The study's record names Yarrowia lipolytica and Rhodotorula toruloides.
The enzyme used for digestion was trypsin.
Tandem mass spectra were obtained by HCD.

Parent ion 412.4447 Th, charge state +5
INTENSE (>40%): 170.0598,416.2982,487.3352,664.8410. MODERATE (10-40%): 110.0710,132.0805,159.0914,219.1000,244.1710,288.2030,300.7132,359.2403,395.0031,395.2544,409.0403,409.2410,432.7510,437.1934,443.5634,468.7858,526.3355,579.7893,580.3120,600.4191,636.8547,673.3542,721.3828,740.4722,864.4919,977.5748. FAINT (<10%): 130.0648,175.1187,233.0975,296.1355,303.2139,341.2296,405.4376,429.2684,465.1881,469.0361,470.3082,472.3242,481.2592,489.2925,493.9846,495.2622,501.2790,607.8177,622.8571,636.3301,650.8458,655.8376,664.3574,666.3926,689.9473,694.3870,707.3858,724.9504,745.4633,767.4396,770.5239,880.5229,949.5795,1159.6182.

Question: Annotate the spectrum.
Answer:
ion	m/z
y2+	303.21
y3+	416.30
y4+	487.34
y4++	244.17
y5+	600.42
y5++	300.71
y7+	770.52
y12++	689.95
y13++	740.47
y13+++	493.98
y14+++	526.34
b12++	673.35
y4-NH3+	470.31
b10-NH3++	579.79
b11-NH3++	636.33
b12-NH3++	664.84
b13-NH3++	721.38
p-NH3^5	409.04
internal GTH	296.14
internal ALR	341.23
internal PTLRPE	694.39
imm(H)	110.07
imm(W)	159.09
p-NH3^5 iso1	409.24

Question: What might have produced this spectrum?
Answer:
  WGTHPTLRPEIGLLALRK [very high]

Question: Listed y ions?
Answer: y2, y3, y4, y5, y7, y12, y13 and y14.

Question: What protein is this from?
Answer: 3-isopropylmalate dehydrogenase (Rt10032_c18g6002, A0A511KPX7, Rhodotorula toruloides), residues 81 to 98; number of other genes with the same peptide: 2.